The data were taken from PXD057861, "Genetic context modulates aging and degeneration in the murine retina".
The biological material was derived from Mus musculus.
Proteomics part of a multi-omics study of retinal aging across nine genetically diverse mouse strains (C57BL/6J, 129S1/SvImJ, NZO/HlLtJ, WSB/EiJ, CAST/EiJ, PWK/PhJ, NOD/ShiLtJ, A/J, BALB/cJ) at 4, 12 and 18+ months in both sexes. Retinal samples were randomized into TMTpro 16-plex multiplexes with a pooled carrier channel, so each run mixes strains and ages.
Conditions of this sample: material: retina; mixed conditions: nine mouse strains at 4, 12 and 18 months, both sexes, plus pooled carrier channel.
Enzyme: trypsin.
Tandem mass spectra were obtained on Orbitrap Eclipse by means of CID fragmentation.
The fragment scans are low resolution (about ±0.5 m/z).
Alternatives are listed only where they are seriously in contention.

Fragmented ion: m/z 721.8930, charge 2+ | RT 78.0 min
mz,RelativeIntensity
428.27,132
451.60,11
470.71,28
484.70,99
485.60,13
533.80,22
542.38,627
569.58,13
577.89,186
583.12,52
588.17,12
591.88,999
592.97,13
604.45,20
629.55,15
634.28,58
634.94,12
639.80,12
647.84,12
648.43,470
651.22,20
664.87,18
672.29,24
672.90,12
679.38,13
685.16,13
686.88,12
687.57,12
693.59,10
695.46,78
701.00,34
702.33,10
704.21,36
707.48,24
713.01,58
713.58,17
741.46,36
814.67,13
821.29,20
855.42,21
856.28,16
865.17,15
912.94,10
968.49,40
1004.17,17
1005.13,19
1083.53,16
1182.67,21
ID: (tmtpro)-LGEHNIDVLE - 0.99
Elemental formula: C57[13C]7H104N14[15N]2O21 | Theoretical neutral mass: 1441.7737 Da | Bonds covered: 6 of 9 | Measured neutral mass: 1441.771 Da | Residues whose order the peaks leave open: L1-E3, I6-D7
Marked peaks: 428.27: b5++, 484.70: y8++ or b6++, 542.38: b7++, 591.88: b8++, 604.45: b3+, 648.43: b9++, 713.01: parent-H2O++, 741.46: b4+, 855.42: b5+, 1182.67: b8+